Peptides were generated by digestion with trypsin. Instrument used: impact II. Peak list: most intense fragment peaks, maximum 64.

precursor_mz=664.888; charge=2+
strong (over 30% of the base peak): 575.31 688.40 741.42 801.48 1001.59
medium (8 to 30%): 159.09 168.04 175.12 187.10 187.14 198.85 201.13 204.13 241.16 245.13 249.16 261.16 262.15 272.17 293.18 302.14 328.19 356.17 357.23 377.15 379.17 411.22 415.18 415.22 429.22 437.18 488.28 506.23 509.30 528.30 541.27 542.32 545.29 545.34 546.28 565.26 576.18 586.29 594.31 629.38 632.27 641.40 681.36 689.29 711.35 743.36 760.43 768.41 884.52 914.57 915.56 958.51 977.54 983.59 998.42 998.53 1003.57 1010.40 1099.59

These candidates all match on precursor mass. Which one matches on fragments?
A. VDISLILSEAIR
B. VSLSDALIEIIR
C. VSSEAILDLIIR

A, i.e. VDISLILSEAIR.

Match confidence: 99%
Ions assigned: 175.12 [y1], 328.19 [b3], 415.22 [b4], 488.28 [y4], 528.30 [b5], 575.31 [y5], 641.40 [b6], 688.40 [y6], 801.48 [y7], 914.57 [y8], 983.59 [y9-H2O], 1001.59 [y9]